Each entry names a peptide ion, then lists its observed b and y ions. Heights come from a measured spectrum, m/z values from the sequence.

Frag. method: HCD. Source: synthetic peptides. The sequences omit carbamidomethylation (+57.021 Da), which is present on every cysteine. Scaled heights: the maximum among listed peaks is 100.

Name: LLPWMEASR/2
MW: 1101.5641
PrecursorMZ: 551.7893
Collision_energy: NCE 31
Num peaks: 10
175.12 3 y1
227.18 8 b2
262.15 1 y2
333.19 6 y3
438.71 100 y7^2
462.23 13 y4
495.25 1 y8^2
593.27 62 y5
779.35 34 y6
876.40 61 y7

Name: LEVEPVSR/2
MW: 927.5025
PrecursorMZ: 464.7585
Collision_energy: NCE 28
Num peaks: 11
175.12 4 y1
229.64 10 y4^2
243.13 57 b2
262.15 2 y2
342.20 9 b3
343.70 1 y6^2
458.27 67 y4
471.24 3 b4
587.31 35 y5
686.38 100 y6
815.43 21 y7

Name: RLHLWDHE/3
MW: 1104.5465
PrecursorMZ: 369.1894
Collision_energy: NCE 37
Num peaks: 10
148.06 25 y1
204.13 28 b3^2
270.19 68 b2
285.12 76 y2
400.15 35 y3
407.25 100 b3
411.22 7 b6^2
520.34 21 b4
586.23 14 y4
821.44 11 b6

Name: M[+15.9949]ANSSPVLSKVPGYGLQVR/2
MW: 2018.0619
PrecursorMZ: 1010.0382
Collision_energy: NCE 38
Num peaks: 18
175.12 9 y1
219.08 27 b2
274.19 1 y2
333.12 17 b3
402.25 2 y3
420.15 3 b4
572.35 6 y5
756.95 4 y14^2
792.44 4 y7
889.49 100 y8
988.56 25 y9
1116.65 13 y10
1130.59 1 b11
1203.68 33 y11
1316.77 16 y12
1415.84 1 y13
1512.89 21 y14
1599.92 2 y15

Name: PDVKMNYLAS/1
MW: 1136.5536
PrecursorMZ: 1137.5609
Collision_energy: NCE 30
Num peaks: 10
213.09 85 b2
312.16 99 b3
440.25 66 b4
571.29 75 b5
685.33 55 b6
826.41 17 y7
848.40 90 b7
925.48 24 y8
961.48 100 b8
1032.52 78 b9

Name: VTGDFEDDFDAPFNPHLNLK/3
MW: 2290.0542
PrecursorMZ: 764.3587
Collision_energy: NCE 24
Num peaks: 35
147.11 4 y1
201.12 47 b2
258.14 1 b3
260.20 3 y2
361.22 10 y6^2
373.17 17 b4
374.24 9 y3
418.24 3 y7^2
487.32 6 y4
520.24 7 b5
540.30 44 y9^2
575.82 29 y10^2
624.38 3 y5
633.34 8 y11^2
649.28 7 b6
706.87 12 y12^2
721.44 36 y6
821.90 28 y14^2
835.48 11 y7
879.34 6 b8
886.42 29 y15^2
959.95 27 y16^2
982.55 7 y8
1016.44 1 b18^2
1017.47 11 y17^2
1026.41 2 b9
1045.98 100 y18^2
1079.60 43 y9
1096.50 33 y19^2
1141.43 10 b10
1150.64 12 y10
1212.47 8 b11
1265.66 4 y11
1412.73 2 y12
1527.76 1 y13

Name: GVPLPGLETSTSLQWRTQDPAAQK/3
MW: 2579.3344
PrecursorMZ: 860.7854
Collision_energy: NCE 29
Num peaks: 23
147.11 6 y1
157.10 3 b2
254.15 27 b3
275.17 4 y2
346.21 4 y3
367.23 6 b4
417.25 1 y4
514.30 65 y5
629.33 3 y6
764.90 3 y13^2
815.42 6 y14^2
858.43 3 y8
858.94 11 y15^2
909.46 24 y16^2
973.98 20 y17^2
1014.53 4 y9
1030.52 7 y18^2
1059.03 14 y19^2
1107.56 100 y20^2
1164.10 3 y21^2
1200.61 6 y10
1212.63 8 y22^2
1328.67 3 y11

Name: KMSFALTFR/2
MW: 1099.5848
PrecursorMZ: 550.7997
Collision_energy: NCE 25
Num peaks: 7
260.14 16 b2
423.24 11 y3
536.32 11 y4
607.36 16 y5
754.42 16 y6
841.46 100 y7
972.50 79 y8

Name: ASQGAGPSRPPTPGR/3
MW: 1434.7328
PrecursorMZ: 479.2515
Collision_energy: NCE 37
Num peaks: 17
159.08 6 b2
175.12 10 y1
312.68 4 y6^2
329.19 10 y3
344.16 2 b4
390.73 2 y7^2
430.24 2 y4
434.24 8 y8^2
482.77 26 y9^2
511.28 49 y10^2
527.29 6 y5
546.80 28 y11^2
575.31 100 y12^2
624.35 37 y6
631.32 14 b14^2
639.34 15 y13^2
682.86 4 y14^2

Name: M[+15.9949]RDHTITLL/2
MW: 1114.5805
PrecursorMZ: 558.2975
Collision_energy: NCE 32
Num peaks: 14
132.10 8 y1
245.19 27 y2
278.62 15 b4^2
329.14 100 b5^2
346.23 5 y3
385.68 45 b6^2
419.17 8 b3
436.21 83 b7^2
492.75 18 b8^2
556.23 32 b4
657.28 30 b5
770.36 32 b6
871.41 20 b7
984.49 5 b8

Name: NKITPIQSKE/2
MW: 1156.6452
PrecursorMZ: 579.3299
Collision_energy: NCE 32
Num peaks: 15
148.06 6 y1
243.15 55 b2
276.16 14 y2
356.23 56 b3
363.19 20 y3
457.28 30 b4
491.25 16 y4
522.31 12 y9^2
554.33 20 b5
667.41 7 b6
701.38 77 y6
795.47 6 b7
802.43 100 y7
882.50 4 b8
915.51 65 y8

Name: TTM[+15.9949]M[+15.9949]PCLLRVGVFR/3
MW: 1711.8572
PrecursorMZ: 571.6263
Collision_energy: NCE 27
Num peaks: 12
203.10 18 b2
350.14 6 b3
367.23 2 y6^2
423.77 3 y7^2
478.28 2 y4
480.31 2 y8^2
497.17 5 b4
577.35 2 y5
608.85 100 y10^2
682.37 49 y11^2
755.89 52 y12^2
806.41 4 y13^2

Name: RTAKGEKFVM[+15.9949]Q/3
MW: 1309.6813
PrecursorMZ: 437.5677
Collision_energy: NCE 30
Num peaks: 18
147.08 100 y1
229.15 5 b4^2
257.66 8 b5^2
258.16 8 b2
294.11 26 y2
322.18 8 b6^2
329.19 46 b3
386.23 26 b7^2
457.29 33 b4
459.76 38 b8^2
509.30 82 b9^2
514.31 5 b5
582.81 49 b10^2
643.35 10 b6
668.34 5 y5
771.45 8 b7
854.41 5 y7
918.52 5 b8

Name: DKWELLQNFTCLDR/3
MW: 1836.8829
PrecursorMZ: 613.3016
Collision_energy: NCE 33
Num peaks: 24
175.12 27 y1
244.13 10 b2
282.13 4 y4^2
290.15 12 y2
332.66 3 y5^2
393.21 2 b6^2
403.23 20 y3
406.19 2 y6^2
430.21 10 b3
457.24 1 b7^2
514.26 2 b8^2
527.24 2 y8^2
559.25 20 b4
563.26 64 y4
587.80 2 b9^2
664.31 100 y5
672.34 41 b5
785.42 22 b6
811.38 29 y6
913.48 7 b7
925.42 47 y7
1027.52 9 b8
1053.48 9 y8
1174.59 1 b9